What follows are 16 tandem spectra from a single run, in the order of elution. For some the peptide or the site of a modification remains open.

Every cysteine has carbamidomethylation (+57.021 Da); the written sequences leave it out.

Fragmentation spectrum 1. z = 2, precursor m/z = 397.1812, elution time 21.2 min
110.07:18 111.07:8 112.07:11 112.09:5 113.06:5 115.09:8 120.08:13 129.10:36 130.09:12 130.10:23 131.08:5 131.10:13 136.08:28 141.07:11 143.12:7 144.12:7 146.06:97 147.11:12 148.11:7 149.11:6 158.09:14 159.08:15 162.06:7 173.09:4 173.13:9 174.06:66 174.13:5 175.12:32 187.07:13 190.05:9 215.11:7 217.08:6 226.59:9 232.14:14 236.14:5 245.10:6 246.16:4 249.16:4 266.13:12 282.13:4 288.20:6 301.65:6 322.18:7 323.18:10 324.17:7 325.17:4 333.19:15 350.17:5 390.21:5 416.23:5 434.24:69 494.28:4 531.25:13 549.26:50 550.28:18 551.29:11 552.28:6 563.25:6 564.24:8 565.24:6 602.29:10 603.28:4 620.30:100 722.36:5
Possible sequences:
1. [Acetyl]-MADTTGR, 99%
Molecular formula: C30H52N10O13S
Mass error: +5.3 ppm
Peak labels:
112.09: Imm-R-17
141.07: int TG-18
146.06: a1
158.09: y1-17
159.08: int TG
174.06: b1
175.12: y1
187.07: int AD
215.11: y2-17
217.08: int DT
232.14: y2
245.10: b2
266.13: y5-18^2
301.65: y6-18^2
333.19: y3
416.23: y4-18
434.24: y4
531.25: y5-18
549.26: y5
602.29: y6-18
620.30: y6

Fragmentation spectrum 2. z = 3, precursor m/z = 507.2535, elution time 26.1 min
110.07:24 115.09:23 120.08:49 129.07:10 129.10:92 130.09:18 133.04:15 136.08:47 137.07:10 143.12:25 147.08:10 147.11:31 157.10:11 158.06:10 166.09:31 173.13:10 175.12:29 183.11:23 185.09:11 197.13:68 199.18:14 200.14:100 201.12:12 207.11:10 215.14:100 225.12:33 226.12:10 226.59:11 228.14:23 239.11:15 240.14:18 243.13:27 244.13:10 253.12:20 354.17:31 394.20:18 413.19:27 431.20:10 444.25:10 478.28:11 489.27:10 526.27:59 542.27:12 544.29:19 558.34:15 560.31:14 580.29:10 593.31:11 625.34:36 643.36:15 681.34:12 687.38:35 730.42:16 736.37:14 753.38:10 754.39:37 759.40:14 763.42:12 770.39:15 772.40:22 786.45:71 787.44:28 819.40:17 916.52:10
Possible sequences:
1. VSGTVLEGGCAVDKQ, 90%
Molecular formula: C62H106N18O24S
Mass error: +2.5 ppm
Peak labels:
129.07: y1-18
133.04: Imm-C(cam)
147.08: y1
226.12: b3-18
244.13: b3
444.25: b5
489.27: y4
560.31: y5

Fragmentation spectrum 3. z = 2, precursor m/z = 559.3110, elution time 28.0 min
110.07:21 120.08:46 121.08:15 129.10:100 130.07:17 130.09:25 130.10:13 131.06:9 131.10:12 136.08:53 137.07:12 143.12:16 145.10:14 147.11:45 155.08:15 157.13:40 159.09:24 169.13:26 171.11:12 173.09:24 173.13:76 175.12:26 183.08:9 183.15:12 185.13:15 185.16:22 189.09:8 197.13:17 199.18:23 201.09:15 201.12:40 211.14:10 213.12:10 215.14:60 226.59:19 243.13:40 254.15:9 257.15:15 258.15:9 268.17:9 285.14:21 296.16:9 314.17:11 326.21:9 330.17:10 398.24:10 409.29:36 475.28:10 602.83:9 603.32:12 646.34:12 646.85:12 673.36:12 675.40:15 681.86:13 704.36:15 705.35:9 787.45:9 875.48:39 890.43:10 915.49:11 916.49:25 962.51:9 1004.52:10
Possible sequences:
1. LEAESLAVSAK, 99%
Molecular formula: C48H84N12O18
Mass error: +4.3 ppm
Peak labels:
129.10: y1-18
130.09: y1-17
147.11: y1
201.12: y2-17
215.14: a2
243.13: b2
258.15: int AVS
296.16: b3-18
314.17: b3
330.17: int ESL
475.28: y5
675.40: y7
875.48: y9
1004.52: y10

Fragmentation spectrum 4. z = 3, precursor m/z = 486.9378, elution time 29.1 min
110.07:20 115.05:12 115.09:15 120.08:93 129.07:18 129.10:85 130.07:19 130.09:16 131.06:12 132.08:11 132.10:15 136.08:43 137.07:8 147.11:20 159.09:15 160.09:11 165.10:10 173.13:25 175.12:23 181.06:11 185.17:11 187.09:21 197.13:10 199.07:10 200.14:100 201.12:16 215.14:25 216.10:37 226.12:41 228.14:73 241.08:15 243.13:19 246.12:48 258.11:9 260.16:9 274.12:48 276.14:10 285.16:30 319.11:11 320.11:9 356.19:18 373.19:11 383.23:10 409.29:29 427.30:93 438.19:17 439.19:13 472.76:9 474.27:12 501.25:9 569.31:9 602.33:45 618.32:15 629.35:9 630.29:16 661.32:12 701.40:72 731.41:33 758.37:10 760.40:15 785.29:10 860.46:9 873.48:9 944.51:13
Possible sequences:
1. SQSLVALVNDKER, 90%
Molecular formula: C61H107N19O22
Mass error: +5.3 ppm
Peak labels:
175.12: y1
199.07: b2-17
216.10: b2
472.76: y8^2
661.32: y5
760.40: y6
873.48: y7
944.51: y8

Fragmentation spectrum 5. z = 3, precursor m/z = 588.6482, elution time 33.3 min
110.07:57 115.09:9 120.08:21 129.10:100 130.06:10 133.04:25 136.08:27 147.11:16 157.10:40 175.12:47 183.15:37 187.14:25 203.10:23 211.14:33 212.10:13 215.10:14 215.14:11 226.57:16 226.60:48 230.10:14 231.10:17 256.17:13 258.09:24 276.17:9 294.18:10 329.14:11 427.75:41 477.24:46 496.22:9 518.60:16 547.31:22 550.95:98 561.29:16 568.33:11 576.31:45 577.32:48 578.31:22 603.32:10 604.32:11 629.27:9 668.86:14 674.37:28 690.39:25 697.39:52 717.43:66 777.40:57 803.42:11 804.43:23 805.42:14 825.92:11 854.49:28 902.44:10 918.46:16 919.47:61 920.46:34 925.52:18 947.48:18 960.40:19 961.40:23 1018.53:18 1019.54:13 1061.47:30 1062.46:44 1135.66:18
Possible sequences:
1. LPCGGGSPLAHGLTTAVR, 99%
Molecular formula: C75H126N24O23S
Mass error: +4.5 ppm
Peak labels:
110.07: Imm-H
133.04: Imm-C(cam)
175.12: y1
183.15: a2
211.14: b2
427.75: y8^2
518.60: y16^3
547.31: y5
550.95: y17^3
568.33: y11^2
603.32: y12-17^2
629.27: b7
668.86: y14^2
697.39: y15^2
717.43: y7
777.40: y16^2
825.92: y17^2
854.49: y8
925.52: y9
1135.66: y11

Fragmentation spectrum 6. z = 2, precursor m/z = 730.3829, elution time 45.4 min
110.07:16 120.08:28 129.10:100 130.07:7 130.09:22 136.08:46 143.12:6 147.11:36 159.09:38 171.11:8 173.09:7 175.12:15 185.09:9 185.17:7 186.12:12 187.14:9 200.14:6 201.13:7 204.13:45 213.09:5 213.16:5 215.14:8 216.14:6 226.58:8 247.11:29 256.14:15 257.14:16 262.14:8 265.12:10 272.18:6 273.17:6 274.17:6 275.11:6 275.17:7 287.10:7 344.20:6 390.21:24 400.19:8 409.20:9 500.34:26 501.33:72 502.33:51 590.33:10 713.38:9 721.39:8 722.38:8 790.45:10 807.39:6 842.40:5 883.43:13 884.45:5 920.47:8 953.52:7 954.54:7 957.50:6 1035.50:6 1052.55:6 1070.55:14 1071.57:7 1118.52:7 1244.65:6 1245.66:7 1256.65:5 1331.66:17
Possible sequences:
1. KSGSFYSLSLWGK, 99%
Molecular formula: C69H102N16O19
Mass error: +0.4 ppm
Peak labels:
120.08: Imm-F
129.10: y1-18
130.09: y1-17
136.08: Imm-Y
147.11: y1
159.09: Imm-W
186.12: y2-18
204.13: y2
216.14: b2
390.21: y3
590.33: y5
721.39: parent-18^2
790.45: y7
953.52: y8
1052.55: b10-18
1070.55: b10
1244.65: y11
1245.66: y11 13C
1256.65: b11
1331.66: y12

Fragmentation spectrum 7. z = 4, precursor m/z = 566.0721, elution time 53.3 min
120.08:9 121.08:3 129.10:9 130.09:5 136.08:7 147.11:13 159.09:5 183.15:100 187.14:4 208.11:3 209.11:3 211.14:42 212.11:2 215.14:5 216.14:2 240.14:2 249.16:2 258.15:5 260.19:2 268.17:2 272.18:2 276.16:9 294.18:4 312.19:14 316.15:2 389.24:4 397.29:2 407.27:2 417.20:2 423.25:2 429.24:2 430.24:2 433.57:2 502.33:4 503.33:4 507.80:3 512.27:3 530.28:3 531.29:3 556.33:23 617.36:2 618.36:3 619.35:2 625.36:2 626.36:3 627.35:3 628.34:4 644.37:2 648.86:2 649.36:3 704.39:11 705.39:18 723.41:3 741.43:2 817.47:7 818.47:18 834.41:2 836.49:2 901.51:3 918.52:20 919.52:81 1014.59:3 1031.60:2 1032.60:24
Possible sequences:
1. LRRPAVALVSTNGTWITFMK, 60%
2. TLDSIPIDVFLDIFSRLPAK with an M+1 precursor, 15%
Peak labels for the first candidate:
120.08: Imm-F
129.10: y1-18
130.09: y1-17
147.11: y1
159.09: Imm-W

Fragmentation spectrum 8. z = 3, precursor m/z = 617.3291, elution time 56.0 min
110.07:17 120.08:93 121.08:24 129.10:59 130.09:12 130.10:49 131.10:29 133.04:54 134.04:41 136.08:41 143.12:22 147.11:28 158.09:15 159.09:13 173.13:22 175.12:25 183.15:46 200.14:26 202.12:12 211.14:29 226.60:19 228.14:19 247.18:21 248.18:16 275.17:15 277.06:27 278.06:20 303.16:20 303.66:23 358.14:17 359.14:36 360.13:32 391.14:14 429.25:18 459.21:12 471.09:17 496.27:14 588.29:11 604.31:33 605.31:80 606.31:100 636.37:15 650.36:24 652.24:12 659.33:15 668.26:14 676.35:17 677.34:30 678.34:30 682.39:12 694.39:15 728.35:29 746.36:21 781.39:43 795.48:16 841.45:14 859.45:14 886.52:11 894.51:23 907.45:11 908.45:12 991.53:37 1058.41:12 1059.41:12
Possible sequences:
1. ANHPPAASLPLMFIDGAK, 90%
Molecular formula: C84H132N22O23S
Mass error: +5.3 ppm
Peak labels:
110.07: Imm-H
120.08: Imm-F
129.10: y1-18
130.09: y1-17
147.11: y1
158.09: a2
200.14: y2-18
275.17: y3
496.27: y9^2
588.29: b6
650.36: y6
659.33: b7
728.35: b8-18
746.36: b8
781.39: y7
859.45: b9
991.53: y9

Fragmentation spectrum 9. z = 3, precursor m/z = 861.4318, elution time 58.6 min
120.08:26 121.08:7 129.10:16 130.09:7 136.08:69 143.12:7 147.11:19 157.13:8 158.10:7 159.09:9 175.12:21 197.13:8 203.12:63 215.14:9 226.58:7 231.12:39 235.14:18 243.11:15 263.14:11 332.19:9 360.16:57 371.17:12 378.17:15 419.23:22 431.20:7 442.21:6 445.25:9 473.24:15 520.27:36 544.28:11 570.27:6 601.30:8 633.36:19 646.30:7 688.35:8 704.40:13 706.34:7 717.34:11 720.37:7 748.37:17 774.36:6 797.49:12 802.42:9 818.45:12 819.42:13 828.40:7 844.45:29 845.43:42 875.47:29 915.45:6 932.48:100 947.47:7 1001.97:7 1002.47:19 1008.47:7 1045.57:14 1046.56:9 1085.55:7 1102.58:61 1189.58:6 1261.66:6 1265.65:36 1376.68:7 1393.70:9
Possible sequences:
1. MVEIAGFAQNQQYGLGGNALTSGQK, 99%
Molecular formula: C111H176N32O37S
Mass error: +5.5 ppm
Peak labels:
120.08: Imm-F
129.10: y1-18
130.09: y1-17
136.08: Imm-Y
147.11: y1
197.13: int LT-18
203.12: a2
215.14: int LT
231.12: b2
243.11: int QN
332.19: y3
360.16: b3
419.23: y4
445.25: a4
473.24: b4
520.27: y5
544.28: b5
601.30: b6
633.36: y6
688.35: y14-18^2
704.40: y7
720.37: a7
748.37: b7
818.45: y8
819.42: b8
875.47: y9
915.45: y10-17
932.48: y10
947.47: b9
1045.57: y11
1085.55: y12-17
1102.58: y12
1189.58: b11
1265.65: y13
1376.68: y14-17
1393.70: y14

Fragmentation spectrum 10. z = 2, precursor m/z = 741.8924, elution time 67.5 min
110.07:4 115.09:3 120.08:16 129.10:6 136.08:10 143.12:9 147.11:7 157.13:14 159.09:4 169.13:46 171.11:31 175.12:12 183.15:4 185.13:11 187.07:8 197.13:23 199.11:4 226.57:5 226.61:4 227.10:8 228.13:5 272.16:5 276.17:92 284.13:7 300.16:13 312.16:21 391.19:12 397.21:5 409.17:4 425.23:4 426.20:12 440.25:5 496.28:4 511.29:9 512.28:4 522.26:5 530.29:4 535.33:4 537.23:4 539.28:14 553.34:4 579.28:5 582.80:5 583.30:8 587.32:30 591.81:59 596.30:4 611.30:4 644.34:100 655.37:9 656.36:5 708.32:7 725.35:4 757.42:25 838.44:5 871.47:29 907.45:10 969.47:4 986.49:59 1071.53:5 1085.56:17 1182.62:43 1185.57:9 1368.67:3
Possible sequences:
1. ALINSSEVMLFMK, 90%
Molecular formula: C66H111N15O19S2
Mass error: +5.4 ppm
Peak labels:
120.08: Imm-F
129.10: y1-18
147.11: y1
157.13: a2
185.13: b2
425.23: y3
1071.53: y9
1185.57: y10

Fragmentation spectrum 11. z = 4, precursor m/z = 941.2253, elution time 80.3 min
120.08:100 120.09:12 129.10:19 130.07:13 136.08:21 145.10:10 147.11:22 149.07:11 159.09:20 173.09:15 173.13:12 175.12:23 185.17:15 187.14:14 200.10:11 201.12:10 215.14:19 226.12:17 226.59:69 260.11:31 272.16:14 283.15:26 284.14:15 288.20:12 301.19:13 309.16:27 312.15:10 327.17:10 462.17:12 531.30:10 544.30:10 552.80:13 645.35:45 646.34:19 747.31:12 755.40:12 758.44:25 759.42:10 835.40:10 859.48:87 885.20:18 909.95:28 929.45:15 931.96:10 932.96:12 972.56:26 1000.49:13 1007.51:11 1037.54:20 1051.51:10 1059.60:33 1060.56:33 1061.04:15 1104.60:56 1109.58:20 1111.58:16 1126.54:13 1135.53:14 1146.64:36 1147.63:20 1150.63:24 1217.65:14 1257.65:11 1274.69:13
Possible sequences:
1. MQSDVWGSISDQGVVTHITGGNFAQSSITINGWLR, 90%
Molecular formula: C164H253N47O53S
Mass error: +12.0 ppm
Peak labels:
120.08: Imm-F
159.09: Imm-W
175.12: y1
260.11: b2
272.16: int ITG
288.20: y2
462.17: b4
531.30: y4
645.35: y5
747.31: b6
758.44: y6
859.48: y7
972.56: y8
1059.60: y9
1126.54: b22-18^2
1135.53: b22^2
1146.64: y10
1257.65: y11-17
1274.69: y11

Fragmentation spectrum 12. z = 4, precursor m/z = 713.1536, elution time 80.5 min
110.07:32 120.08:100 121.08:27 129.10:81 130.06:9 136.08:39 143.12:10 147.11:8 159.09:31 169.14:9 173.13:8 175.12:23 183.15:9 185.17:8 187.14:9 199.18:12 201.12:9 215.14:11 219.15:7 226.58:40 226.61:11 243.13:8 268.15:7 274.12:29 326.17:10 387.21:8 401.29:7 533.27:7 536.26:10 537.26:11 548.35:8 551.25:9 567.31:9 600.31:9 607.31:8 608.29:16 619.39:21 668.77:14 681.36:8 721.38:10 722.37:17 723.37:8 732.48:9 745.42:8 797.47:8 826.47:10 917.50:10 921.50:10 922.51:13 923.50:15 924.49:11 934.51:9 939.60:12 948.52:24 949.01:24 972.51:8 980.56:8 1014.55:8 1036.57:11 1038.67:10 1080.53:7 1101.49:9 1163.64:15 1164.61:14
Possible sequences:
1. NDKIELIKPGSLQHLGENMLAFLLR, 90%
Molecular formula: C128H213N35O36S
Mass error: +7.7 ppm
Peak labels:
110.07: Imm-H
120.08: Imm-F
175.12: y1
401.29: y3
548.35: y4
600.31: b5
619.39: y5
732.48: y6
826.47: b7
948.52: y17^2
1163.64: y10

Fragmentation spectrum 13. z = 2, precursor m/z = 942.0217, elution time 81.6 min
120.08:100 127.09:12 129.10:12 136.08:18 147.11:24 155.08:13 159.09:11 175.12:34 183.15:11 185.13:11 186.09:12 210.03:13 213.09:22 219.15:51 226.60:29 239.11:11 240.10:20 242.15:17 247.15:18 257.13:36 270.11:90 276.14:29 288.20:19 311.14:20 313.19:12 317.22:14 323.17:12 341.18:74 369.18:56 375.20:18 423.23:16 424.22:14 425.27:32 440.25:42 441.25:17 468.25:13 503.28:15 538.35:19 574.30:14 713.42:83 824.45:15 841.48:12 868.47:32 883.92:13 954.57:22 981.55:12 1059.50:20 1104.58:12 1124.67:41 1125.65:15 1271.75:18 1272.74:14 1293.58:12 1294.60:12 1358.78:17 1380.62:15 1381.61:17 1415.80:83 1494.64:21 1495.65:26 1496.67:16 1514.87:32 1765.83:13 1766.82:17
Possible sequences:
1. GPDVVGSFGLLQPLADGLK, 99%
Molecular formula: C86H139N21O26
Mass error: +4.7 ppm
Peak labels:
120.08: Imm-F
127.09: a2
129.10: y1-18
147.11: y1
155.08: b2
185.13: int LA
213.09: int PD
242.15: int LQ
270.11: b3
317.22: y3
341.18: a4
369.18: b4
440.25: a5
468.25: b5
503.28: y5
713.42: y7
824.45: y8-17
841.48: y8
954.57: y9
1124.67: y11
1271.75: y12
1358.78: y13
1415.80: y14
1514.87: y15

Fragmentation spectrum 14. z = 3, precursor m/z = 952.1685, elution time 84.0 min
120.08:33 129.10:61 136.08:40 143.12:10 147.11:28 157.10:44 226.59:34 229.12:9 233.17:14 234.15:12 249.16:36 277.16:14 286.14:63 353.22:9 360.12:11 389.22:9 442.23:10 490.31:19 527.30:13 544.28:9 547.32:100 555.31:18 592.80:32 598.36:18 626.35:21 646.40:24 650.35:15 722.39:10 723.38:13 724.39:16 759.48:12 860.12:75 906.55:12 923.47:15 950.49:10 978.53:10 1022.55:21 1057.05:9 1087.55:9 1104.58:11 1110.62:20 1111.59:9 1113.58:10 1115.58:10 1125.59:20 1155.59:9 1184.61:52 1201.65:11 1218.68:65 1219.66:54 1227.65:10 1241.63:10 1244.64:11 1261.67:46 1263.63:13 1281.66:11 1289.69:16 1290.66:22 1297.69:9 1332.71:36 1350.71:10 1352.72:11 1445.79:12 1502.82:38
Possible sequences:
1. YLPPDLQVCLVSATLPHEILEMTSK, 60%
2. YLPPDIQVCLVSATLPHEILEMTSK, 30%
Peak labels for the first candidate:
129.10: y1-18
136.08: Imm-Y
147.11: y1
234.15: y2
249.16: a2
277.16: b2
544.28: y9^2
592.80: y10^2
860.12: y23^3
950.49: y8
1087.55: y9
1184.61: y10
1281.66: b11-17
1297.69: y11

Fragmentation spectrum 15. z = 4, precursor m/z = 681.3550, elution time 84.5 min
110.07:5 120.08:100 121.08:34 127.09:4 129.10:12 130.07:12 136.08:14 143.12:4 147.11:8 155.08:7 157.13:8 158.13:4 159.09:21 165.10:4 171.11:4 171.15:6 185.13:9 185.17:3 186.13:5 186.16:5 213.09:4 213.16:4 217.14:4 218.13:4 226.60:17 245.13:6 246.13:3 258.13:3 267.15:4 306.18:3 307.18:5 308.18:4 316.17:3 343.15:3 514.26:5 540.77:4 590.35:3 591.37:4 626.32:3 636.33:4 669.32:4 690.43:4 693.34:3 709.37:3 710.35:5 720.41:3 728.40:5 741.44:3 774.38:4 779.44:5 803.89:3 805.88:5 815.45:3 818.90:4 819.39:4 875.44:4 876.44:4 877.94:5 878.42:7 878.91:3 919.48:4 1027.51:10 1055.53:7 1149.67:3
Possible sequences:
1. VVDLLYDTAIISSGFTPDSPAELGNK, 60%
Peak labels:
120.08: Imm-F
129.10: y1-18
136.08: Imm-Y
147.11: y1
171.15: a2
514.26: y10^2
710.35: y14^2
728.40: y7
919.48: b8
1027.51: y10

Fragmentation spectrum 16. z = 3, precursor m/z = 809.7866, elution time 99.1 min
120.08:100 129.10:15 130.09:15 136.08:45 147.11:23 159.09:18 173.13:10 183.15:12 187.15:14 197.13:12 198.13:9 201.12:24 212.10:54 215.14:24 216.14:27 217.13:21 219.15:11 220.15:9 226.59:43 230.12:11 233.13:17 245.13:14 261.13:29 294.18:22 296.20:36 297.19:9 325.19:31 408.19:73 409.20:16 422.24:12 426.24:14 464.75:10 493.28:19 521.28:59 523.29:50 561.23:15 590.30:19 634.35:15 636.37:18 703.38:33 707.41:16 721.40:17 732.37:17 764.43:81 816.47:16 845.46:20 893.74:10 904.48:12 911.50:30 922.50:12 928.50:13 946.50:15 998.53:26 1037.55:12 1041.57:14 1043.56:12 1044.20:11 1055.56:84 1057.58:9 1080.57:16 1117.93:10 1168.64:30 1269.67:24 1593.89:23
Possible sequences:
1. LSIPYFIPNITLGSFGAITQFK, 99%
Molecular formula: C118H179N25O30
Mass error: +5.4 ppm
Peak labels:
120.08: Imm-F
129.10: y1-18
130.09: y1-17
136.08: Imm-Y
147.11: y1
173.13: a2
187.15: int IT-28
197.13: int IT-18
201.12: b2
212.10: int PN
215.14: int IT
230.12: int TQ
233.13: int PY-28
261.13: int PY
294.18: y2
296.20: b3-18
325.19: int IPN
422.24: y3
426.24: int PNIT
521.28: int IPYF
523.29: y4
636.37: y5
703.38: b6-18
707.41: y6
721.40: b6
732.37: int PYFIPN
764.43: y7
816.47: b7-18
845.46: y16-17^2
911.50: y8
998.53: y9
1037.55: y10-18
1055.56: y10
1057.58: y19^2
1168.64: y11
1269.67: y12

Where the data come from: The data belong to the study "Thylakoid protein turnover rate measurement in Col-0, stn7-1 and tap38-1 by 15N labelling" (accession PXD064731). In terms of species, the sample is from Arabidopsis thaliana. The sample: strain: Col-0; genotype: wild type; treatment: 15N metabolic labelling. Digest: trypsin. Spectra were recorded on Orbitrap Exploris 240 using HCD fragmentation.